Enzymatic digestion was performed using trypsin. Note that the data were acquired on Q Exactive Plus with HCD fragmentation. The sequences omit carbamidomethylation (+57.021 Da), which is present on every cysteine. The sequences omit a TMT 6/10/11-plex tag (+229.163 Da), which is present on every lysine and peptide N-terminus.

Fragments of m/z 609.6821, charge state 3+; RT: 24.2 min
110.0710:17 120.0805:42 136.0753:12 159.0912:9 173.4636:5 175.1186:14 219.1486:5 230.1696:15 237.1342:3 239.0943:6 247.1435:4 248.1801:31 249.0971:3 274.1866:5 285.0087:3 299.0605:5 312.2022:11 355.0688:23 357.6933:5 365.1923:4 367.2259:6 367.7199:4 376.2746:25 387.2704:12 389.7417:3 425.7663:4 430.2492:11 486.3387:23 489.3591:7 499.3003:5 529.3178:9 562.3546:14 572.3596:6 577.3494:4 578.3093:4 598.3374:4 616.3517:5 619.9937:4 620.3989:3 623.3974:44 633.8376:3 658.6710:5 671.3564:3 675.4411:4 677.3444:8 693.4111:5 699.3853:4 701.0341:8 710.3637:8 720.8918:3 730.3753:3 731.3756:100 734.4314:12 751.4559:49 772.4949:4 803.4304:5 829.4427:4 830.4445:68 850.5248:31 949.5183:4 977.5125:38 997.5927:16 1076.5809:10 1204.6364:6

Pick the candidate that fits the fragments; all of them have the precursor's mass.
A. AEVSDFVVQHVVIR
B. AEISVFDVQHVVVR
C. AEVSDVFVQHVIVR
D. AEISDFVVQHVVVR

C, peptide AEVSDVFVQHVIVR.

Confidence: 0.99
Peaks accounted for: imm. H at 110.0710, imm. F at 120.0805, y1 at 175.1186, int(VF-CO) at 219.1486, cleaved tag at 230.1696, int(HV) at 237.1342, int(VF) at 247.1435, y2 at 274.1866, y5++ at 312.2022, int(VQH) at 365.1923, y6-NH3++ at 367.7199, y3 at 387.2704, y7++ at 425.7663, b2 at 430.2492, y4 at 486.3387, y8++ at 499.3003, b3 at 529.3178, b4-H2O at 598.3374, b4 at 616.3517, y5 at 623.3974, b10++ at 671.3564, b11++ at 720.8918, b5 at 731.3756, y6-NH3 at 734.4314, y6 at 751.4559, b6 at 830.4445, y7 at 850.5248, a7 at 949.5183, b7 at 977.5125, y8 at 997.5927, b8 at 1076.5809, b9 at 1204.6364